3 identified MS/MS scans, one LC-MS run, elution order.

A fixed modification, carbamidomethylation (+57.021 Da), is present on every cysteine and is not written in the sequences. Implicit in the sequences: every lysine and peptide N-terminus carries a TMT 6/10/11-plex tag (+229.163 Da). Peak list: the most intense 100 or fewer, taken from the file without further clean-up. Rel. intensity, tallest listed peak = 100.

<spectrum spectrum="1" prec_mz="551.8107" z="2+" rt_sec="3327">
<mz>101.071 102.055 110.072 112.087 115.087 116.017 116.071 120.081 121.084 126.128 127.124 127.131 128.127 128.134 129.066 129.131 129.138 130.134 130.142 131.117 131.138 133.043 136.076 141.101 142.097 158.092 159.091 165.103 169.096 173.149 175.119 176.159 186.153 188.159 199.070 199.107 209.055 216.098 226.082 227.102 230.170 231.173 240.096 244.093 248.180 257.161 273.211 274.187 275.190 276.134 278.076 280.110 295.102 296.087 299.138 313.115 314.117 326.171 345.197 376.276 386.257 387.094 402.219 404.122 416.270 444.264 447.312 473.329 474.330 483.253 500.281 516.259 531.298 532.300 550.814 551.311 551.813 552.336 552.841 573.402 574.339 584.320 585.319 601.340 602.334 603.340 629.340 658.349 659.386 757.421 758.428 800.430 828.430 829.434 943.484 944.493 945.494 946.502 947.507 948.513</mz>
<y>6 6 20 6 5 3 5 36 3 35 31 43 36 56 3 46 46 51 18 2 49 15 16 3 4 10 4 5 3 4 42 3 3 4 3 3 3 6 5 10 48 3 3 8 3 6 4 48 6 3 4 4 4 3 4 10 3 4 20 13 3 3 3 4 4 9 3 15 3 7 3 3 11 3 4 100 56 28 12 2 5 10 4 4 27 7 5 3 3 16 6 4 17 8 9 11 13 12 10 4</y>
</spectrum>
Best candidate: DVSAPEVR at M+1
Certainty: 0.99
Other contenders: -
Bonds covered: 6 of 7 | Residues whose order the peaks leave open: P5-E6
Explained peaks: 551.311 is p^2, 551.813 is p^2 isotope, 128.134 is tag reporter, 130.134 is tag reporter, 131.138 is tag reporter, 274.187 is y2, 230.170 is cleaved tag, 129.131 is tag reporter, 129.138 is tag reporter, 127.131 is tag reporter, 175.119 is y1, 128.127 is tag reporter, 126.128 is tag reporter, 127.124 is tag reporter, 602.334 is b4, 345.197 is b1, 130.142 is tag reporter, 828.430 is b6, 757.421 is y7, 531.298 is b3, 158.092 is y1-NH3, 584.320 is b4-H2O, 444.264 is b2, 829.434 is b6 isotope, 483.253 is y4-NH3, 603.340 is b4 isotope, 257.161 is y2-NH3, 102.055 is Imm-E, 112.087 is Imm-R-NH3, 275.190 is y2 isotope, 758.428 is y7 isotope, 574.339 is a4, 326.171 is int(PEV), 585.319 is b4-H2O isotope, 416.270 is a2, 800.430 is a6, 658.349 is y6, 231.173 is cleaved tag isotope, 532.300 is b3 isotope, 500.281 is y4

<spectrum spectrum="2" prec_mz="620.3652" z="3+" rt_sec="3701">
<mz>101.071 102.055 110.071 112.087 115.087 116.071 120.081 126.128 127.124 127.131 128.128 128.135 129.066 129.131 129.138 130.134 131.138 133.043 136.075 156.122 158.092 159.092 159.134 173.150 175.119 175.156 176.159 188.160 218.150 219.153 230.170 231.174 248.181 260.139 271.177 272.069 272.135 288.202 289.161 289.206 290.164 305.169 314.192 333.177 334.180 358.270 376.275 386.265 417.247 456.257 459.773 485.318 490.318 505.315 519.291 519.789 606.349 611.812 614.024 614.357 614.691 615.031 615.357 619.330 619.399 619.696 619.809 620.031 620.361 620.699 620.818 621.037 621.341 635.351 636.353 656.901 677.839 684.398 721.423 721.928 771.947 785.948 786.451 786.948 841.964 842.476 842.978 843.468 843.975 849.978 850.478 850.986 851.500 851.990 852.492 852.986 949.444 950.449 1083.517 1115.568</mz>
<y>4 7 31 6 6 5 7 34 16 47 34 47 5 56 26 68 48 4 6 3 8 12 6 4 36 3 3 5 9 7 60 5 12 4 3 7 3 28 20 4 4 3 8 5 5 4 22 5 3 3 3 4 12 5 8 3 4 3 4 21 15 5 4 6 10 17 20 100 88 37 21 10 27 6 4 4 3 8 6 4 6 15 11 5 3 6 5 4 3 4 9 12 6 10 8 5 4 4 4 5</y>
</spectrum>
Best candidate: RKPELTEEELR at M+1
Certainty: 0.99
Other contenders: -
Bonds covered: 7 of 10 | Residues whose order the peaks leave open: P3-E4, L5-E7
Explained peaks: 620.031 is p^3, 620.361 is p^3 isotope, 130.134 is tag reporter, 230.170 is cleaved tag, 129.131 is tag reporter, 131.138 is tag reporter, 128.135 is tag reporter, 127.131 is tag reporter, 620.699 is p^3 2nd isotope, 175.119 is y1, 128.128 is tag reporter, 126.128 is tag reporter, 288.202 is y2, 129.138 is tag reporter, 614.357 is p-NH3^3, 127.124 is tag reporter, 785.948 is b9^2, 614.691 is p-NH3^3 isotope, 786.451 is b9^2 isotope, 621.037 is p^3 3rd isotope, 158.092 is y1-NH3, 102.055 is Imm-E, 112.087 is Imm-R-NH3, 721.423 is b8^2, 842.476 is b10^2, 615.031 is p-NH3^3 2nd isotope, 786.948 is b9^2 2nd isotope, 842.978 is b10^2 isotope, 231.174 is cleaved tag isotope, 386.265 is b1, 1115.568 is y9, 289.206 is y2 isotope, 721.928 is b8^2 isotope, 485.318 is b4^2, 656.901 is b7^2, 614.024 is p-H2O^3, 358.270 is a1, 417.247 is y3, 271.177 is y2-NH3

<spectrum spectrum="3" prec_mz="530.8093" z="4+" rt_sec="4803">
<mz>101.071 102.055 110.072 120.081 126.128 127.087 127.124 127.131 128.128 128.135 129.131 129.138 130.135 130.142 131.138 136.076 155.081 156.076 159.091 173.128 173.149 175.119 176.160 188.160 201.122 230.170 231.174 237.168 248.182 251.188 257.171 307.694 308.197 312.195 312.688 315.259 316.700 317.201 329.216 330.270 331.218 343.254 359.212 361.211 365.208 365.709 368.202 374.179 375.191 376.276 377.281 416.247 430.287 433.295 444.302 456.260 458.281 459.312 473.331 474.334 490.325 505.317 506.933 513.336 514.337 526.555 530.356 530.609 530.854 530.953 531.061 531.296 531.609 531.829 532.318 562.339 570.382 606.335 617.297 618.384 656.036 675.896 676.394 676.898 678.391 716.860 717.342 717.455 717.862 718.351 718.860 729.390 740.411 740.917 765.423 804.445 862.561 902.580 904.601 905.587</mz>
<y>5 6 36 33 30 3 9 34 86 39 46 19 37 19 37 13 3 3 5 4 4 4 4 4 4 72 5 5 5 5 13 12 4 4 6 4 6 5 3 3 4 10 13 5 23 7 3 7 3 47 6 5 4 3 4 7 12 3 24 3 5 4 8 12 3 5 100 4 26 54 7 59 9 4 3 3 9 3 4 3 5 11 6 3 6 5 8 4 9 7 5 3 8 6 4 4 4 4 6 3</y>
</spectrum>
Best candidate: MLGFSLKDEQHK
Certainty: 0.99
Other contenders: -
Error: +0.6 ppm | Bonds covered: 8 of 11 | Residues whose order the peaks leave open: L2-F4, L6-K7
Explained peaks: 128.128 is tag reporter, 230.170 is cleaved tag, 376.276 is y1, 129.131 is tag reporter, 128.135 is tag reporter, 131.138 is tag reporter, 130.135 is tag reporter, 110.072 is Imm-H, 127.131 is tag reporter, 120.081 is Imm-F, 126.128 is tag reporter, 130.142 is tag reporter, 129.138 is tag reporter, 257.171 is y2^2, 513.336 is y2, 675.896 is b8^2, 127.124 is tag reporter, 740.411 is b9^2, 377.281 is y1 isotope, 676.394 is b8^2 isotope, 102.055 is Imm-E, 678.391 is b4, 740.917 is b9^2 isotope, 312.688 is y3-NH3^2, 361.211 is b1, 101.071 is Imm-Q, 231.174 is cleaved tag isotope, 526.555 is p-NH3^4, 804.445 is b10^2, 765.423 is b5, 514.337 is y2 isotope, 676.898 is b8^2 2nd isotope, 618.384 is b7^2

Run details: Sampled organism(s): Canis lupus familiaris. Cerebrospinal fluid proteomes of healthy dogs, dogs with idiopathic epilepsy with or without antiepileptic medication, and dogs with seizures due to structural brain abnormalities were compared. Individual samples were TMT-labelled and multiplexed with a pooled internal standard. CSF proteins (35 µg) reduced, alkylated, acetone-precipitated, trypsin-digested, TMT sixplex labelled with pooled internal standard; nanoLC on 50 cm PepMap C18, 120 min gradient, Q Exactive Plus positive mode DDA Top8 with HCD. Experimental condition: material: cerebrospinal fluid. Proteins were subjected to digestion with trypsin. The experiment used Q Exactive Plus as its mass spectrometer.